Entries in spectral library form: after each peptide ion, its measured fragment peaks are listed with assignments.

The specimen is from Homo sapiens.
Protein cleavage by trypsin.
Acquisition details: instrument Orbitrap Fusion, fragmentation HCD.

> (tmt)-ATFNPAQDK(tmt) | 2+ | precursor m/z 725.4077
[173.149, 533]|[175.119, 1264]|[175.157, 559]|[185.092, 455]|[186.152, 407]|[188.159, 1070]|[198.124, 504]|[226.118, 1853]
[226.270, 833]|[229.165, 563]|[230.170, 10000] = tag ion|[248.180, 1221]|[273.212, 1631] = a1+|[300.155, 488]|[301.207, 3168] = b1+|[336.688, 443]
[339.202, 430]|[358.222, 479]|[374.260, 583] = a2+|[376.275, 4994] = y1+|[402.254, 2238] = b2+|[412.183, 433] = internal-PAQD|[416.233, 2399]|[491.301, 1153] = y2+
[521.325, 1030] = a3+|[530.269, 925]|[549.323, 1674] = b3+|[557.341, 591]|[558.348, 936]|[617.303, 756]|[618.340, 424]|[619.359, 1280] = y3+
[620.343, 551]|[630.324, 443]|[635.370, 1238] = a4+|[663.364, 3727] = b4+|[690.391, 580] = y4+|[707.367, 1168]|[716.402, 610] = prec-H2O++|[716.889, 560] = prec-NH3++
[717.379, 874]|[745.374, 712]|[760.405, 470]|[778.405, 1986]|[787.449, 4024] = y5+|[831.455, 703] = b6+|[846.414, 688]|[874.407, 1874]
[891.490, 1406]|[901.494, 981] = y6+|[1048.543, 787]|[1058.484, 501]|[1074.542, 1101] = b8+|[1116.596, 979]|[1117.616, 525]|[1149.604, 791] = y8+
[1220.642, 670]|[1275.658, 643]|[1276.646, 579]|[1291.674, 1182]|[1292.678, 2390]|[1293.664, 2494]|[1294.656, 2802]|[1300.675, 708]
Confidence: high, 99%

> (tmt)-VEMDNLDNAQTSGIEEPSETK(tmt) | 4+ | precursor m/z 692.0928
[120.080, 850]|[136.075, 1079]|[143.118, 1268] = internal-GI-CO|[157.096, 1995] = internal-PS-CO|[167.080, 1224] = internal-PS-H2O|[171.113, 773] = internal-GI|[175.119, 1044]|[185.092, 2271] = internal-PS
[209.091, 742]|[210.087, 601]|[212.102, 668] = internal-QT-H2O|[213.086, 1172]|[226.262, 1221]|[228.098, 1215] = internal-TSG-H2O|[230.077, 1254] = internal-DN|[230.112, 682] = internal-QT
[230.170, 6821] = tag ion|[241.082, 1102] = internal-EE-H2O|[246.108, 688] = internal-TSG|[248.180, 1205]|[258.145, 611] = internal-SGI|[259.091, 1230] = internal-EE|[296.123, 817] = internal-EPS-H2O|[301.114, 796] = internal-DNA
[301.243, 746] = a1+|[314.136, 718] = internal-EPS|[329.237, 1898] = b1+|[331.195, 860]|[339.130, 594]|[370.730, 851]|[376.275, 6758] = y1+|[386.722, 1250] = y5-H2O++
[395.728, 3784] = y5++|[427.268, 1194]|[441.263, 671]|[458.280, 3887] = b2+|[459.294, 701]|[466.238, 822]|[477.323, 7720] = y2+|[570.328, 593]
[588.352, 1569] = y3-H2O+|[589.320, 2944] = b3+|[606.364, 4609] = y3+|[607.379, 945]|[607.783, 847]|[616.293, 3188]|[659.385, 637]|[675.389, 1771] = y4-H2O+
[683.369, 779]|[703.377, 1133]|[704.347, 6392] = b4+|[722.342, 627]|[772.441, 1996] = y5-H2O+|[790.449, 9414] = y5+|[818.389, 10000] = b5+|[901.476, 699] = y6-H2O+
[903.482, 906] = a6+|[919.497, 1072] = y6+|[931.476, 2844] = b6+|[1030.514, 724] = y7-H2O+|[1046.498, 4297] = b7+|[1049.536, 612]|[1160.538, 2319] = b8+|[1231.584, 2338] = b9+
Confidence: high, 99%

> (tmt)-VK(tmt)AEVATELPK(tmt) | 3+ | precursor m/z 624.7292
[120.080, 3038]|[136.075, 2148]|[159.091, 561]|[173.150, 737]|[175.118, 1329]|[176.158, 736]|[183.112, 784]|[184.096, 490]
[188.160, 602]|[226.281, 985]|[230.169, 10000] = tag ion|[237.167, 1070] = y2++|[248.180, 2961]|[301.243, 548] = a1+|[315.202, 967]|[317.203, 654]
[318.211, 530]|[319.208, 560]|[329.239, 682] = b1+|[343.254, 531]|[345.197, 635]|[365.237, 515]|[376.275, 4875] = y1+|[379.269, 488] = b3++
[396.236, 613] = y9+++|[413.781, 503]|[429.794, 1222]|[433.260, 1466]|[443.791, 4142] = b4++|[468.781, 2246]|[473.327, 9370] = y2+|[479.333, 900]
[489.361, 991]|[493.325, 2421] = b5++|[511.326, 1450]|[525.321, 3978]|[526.312, 468]|[528.842, 2614] = b6++|[557.354, 569]|[560.290, 546]
[570.361, 1059] = b7-H2O++|[570.856, 587] = b7-NH3++|[572.324, 546]|[579.369, 1888] = b7++|[579.860, 2423]|[586.414, 1224] = y3+|[593.849, 2262] = y9++|[629.888, 797]
[634.884, 1146] = b8-H2O++|[643.888, 3225] = b8++|[667.383, 490]|[673.373, 596]|[700.439, 768] = b9++|[715.451, 871] = y4+|[778.434, 480]|[816.506, 880] = y5+
[857.522, 1122]|[858.031, 1423]|[886.567, 755] = b4+|[887.548, 1121] = y6+|[986.612, 472] = y7+|[1049.633, 653]|[1286.770, 1099] = b8+|[1399.848, 500] = b9+
Confidence: high, 99%

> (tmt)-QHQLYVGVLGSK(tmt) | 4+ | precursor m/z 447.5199
[120.080, 2068]|[136.075, 1118] = imm Y|[139.050, 419]|[157.060, 406]|[175.118, 1195]|[176.159, 383]|[181.061, 407]|[199.071, 663]
[208.097, 738]|[226.270, 1238]|[227.065, 1016]|[230.170, 10000] = tag ion|[248.180, 678]|[268.093, 720]|[301.243, 1364]|[312.175, 1835] = b3++
[313.244, 769]|[329.238, 5076]|[330.234, 379] = a1+|[354.721, 415]|[358.228, 377] = b1+|[362.714, 466]|[365.107, 513]|[367.161, 371]
[368.717, 2145] = b4++|[373.150, 367]|[376.275, 7757] = y1+|[386.259, 693]|[408.769, 571]|[411.558, 425]|[411.897, 446]|[414.325, 461]
[416.233, 449]|[433.297, 445]|[436.253, 383]|[442.322, 4537]|[444.763, 4652]|[445.263, 4715]|[450.250, 881] = b5++|[463.309, 370] = y2+
[478.195, 449]|[489.254, 494]|[489.359, 405]|[495.287, 465] = b2+|[502.318, 575] = y3-H2O+|[506.316, 452]|[520.331, 1108] = y3+|[523.344, 2921]
[543.369, 370]|[548.308, 734]|[562.305, 998]|[562.806, 1773]|[570.372, 437]|[571.362, 1707]|[586.375, 838]|[605.387, 574]
[616.834, 437]|[617.336, 457]|[631.334, 454]|[731.392, 547]|[736.446, 589]|[737.442, 625]|[770.427, 1011]|[870.446, 586]
Confidence: high, 99%